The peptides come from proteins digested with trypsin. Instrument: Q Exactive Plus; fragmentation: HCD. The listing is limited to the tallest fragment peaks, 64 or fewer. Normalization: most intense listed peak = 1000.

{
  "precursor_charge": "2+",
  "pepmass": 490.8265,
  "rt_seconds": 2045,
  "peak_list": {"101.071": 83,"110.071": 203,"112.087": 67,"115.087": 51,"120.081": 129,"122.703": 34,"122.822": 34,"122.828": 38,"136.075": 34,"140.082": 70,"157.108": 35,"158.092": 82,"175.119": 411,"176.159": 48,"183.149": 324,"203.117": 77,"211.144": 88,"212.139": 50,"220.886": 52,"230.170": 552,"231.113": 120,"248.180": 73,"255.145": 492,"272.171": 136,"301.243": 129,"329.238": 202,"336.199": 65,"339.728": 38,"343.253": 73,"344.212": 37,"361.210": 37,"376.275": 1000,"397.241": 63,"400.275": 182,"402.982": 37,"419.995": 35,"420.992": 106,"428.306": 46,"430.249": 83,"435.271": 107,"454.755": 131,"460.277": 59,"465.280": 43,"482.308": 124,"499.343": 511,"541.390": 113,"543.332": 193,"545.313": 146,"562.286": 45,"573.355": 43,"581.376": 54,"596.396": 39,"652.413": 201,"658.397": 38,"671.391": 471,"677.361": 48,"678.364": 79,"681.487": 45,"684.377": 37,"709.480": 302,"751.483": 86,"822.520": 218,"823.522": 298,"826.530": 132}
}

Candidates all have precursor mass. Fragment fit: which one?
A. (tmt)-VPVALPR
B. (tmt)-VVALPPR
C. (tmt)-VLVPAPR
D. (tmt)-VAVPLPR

Candidate D: (tmt)-VAVPLPR. Per candidate, the matched b and y ions number 6 for A, 8 for B, 6 for C and 10 for D.

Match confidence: 99%
Annotation: tag ion = 230.170, b3 = 499.343, y2-NH3 = 255.145, y1 = 175.119, b5 = 709.480, b1 = 329.238, y6 = 652.413, b2 = 400.275, y2 = 272.171, a1 = 301.243, y4 = 482.308, y1-NH3 = 158.092, immonium R-NH3 = 112.087, y5 = 581.376, a5 = 681.487, y4-NH3 = 465.280, b4 = 596.396, y1-H2O = 157.108